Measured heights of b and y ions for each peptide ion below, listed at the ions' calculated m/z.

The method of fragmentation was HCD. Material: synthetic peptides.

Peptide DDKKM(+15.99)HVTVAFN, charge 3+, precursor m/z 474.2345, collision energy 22
133.061:370 = y1
280.129:60 = y2
486.234:10 = b8^2+
535.769:90 = b9^2+
571.287:750 = b10^2+
644.821:1000 = b11^2+

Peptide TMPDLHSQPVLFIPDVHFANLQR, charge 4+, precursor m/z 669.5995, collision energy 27
175.119:27 = y1
233.095:257 = b2
443.238:81 = y7^2+
492.772:189 = y8^2+
589.330:68 = y15^3+
598.812:648 = y10^2+
601.342:54 = y5
655.354:122 = y11^2+
706.713:41 = y18^3+
728.888:135 = y12^2+
744.408:81 = y19^3+
748.410:108 = y6
785.430:203 = y13^2+
815.101:1000 = y21^3+
834.965:14 = y14^2+
883.491:122 = y15^2+
885.469:68 = y7
910.409:27 = b8
984.537:14 = y8
991.036:41 = y17^2+
1099.564:14 = y9
1196.617:243 = y10
1309.701:14 = y11

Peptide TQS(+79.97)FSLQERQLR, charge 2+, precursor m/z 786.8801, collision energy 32
175.119:710 = y1
230.114:250 = b2
288.203:70 = y2
415.236:90 = y6^2+
416.262:180 = y3
471.778:130 = y7^2+
515.294:400 = y8^2+
572.363:340 = y4
588.828:1000 = y9^2+
672.327:100 = y10^2+

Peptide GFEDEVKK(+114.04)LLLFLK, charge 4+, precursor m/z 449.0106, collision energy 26
147.113:170 = y1
204.136:30 = y3^2+
205.097:520 = b2
260.197:180 = y2
260.678:60 = y4^2+
317.220:50 = y5^2+
334.140:50 = b3
373.762:20 = y6^2+
387.536:10 = b9^3+
405.944:40 = y9^3+
407.265:550 = y3
425.231:30 = b10^3+
448.959:10 = y10^3+
449.167:30 = b4
462.926:20 = b11^3+
487.301:110 = y11^3+
494.831:110 = y7^2+
520.349:1000 = y4
530.315:240 = y12^3+
558.879:330 = y8^2+
578.209:50 = b5
579.338:80 = y13^3+
580.801:50 = b9^2+
608.413:220 = y9^2+
633.433:580 = y5
637.343:30 = b10^2+
672.934:180 = y10^2+
677.278:20 = b6
730.448:210 = y11^2+
746.517:110 = y6
794.969:20 = y12^2+

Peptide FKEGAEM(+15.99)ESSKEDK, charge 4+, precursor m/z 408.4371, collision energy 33
147.113:720 = y1
260.142:60 = y4^2+
262.140:1000 = y2
267.140:100 = b5^2+
276.171:280 = b2
303.658:140 = y5^2+
347.174:470 = y6^2+
391.182:500 = y3
405.213:100 = b3
411.696:190 = y7^2+
462.235:210 = b4
485.213:370 = y8^2+
495.224:170 = y13^3+
519.277:210 = y4
533.272:210 = b5
549.735:140 = y9^2+
585.253:50 = y10^2+
606.309:510 = y5
613.764:90 = y11^2+
662.314:160 = b6
678.285:90 = y12^2+
693.341:870 = y6
809.350:30 = b7
822.384:410 = y7
969.419:50 = y8